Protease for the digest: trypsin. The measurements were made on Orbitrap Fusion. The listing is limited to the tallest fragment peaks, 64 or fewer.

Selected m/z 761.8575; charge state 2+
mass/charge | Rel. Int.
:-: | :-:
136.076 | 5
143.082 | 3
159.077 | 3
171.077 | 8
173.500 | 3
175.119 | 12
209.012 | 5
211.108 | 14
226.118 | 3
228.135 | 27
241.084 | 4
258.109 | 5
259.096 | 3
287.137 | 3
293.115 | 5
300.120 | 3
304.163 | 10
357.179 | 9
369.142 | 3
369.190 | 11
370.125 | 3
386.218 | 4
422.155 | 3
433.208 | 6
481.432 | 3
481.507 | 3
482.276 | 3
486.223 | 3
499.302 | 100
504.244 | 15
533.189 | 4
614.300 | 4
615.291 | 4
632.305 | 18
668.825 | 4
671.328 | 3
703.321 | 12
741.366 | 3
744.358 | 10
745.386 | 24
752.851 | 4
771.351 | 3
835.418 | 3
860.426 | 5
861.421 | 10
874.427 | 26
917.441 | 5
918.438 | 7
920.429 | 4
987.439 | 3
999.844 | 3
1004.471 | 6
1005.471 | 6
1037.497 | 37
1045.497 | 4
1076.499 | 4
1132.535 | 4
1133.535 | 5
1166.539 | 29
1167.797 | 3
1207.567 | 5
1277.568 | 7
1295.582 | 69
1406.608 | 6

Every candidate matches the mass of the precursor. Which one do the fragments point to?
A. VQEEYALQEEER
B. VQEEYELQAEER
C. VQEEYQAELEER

B, which is VQEEYELQAEER.

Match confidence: almost certain, 99%
Peak annotations:
ion	m/z
y10	1295.58
y8	1037.50
y9	1166.54
b2	228.14
y7	874.43
y6	745.39
y5	632.31
y4	504.24
b2-NH3	211.11
y11-H2O 2+	703.32
y1	175.12
y2	304.16
b3	357.18
y10-H2O	1277.57
y11-NH3	1406.61
y3	433.21
imm(Y)	136.08
int EY	293.12
int QE	258.11
int EE-H2O	241.08
y5-H2O	614.30
prec-H2O 2+	752.85
b4	486.22
int EE	259.10
y2-NH3	287.14
int EEY	422.16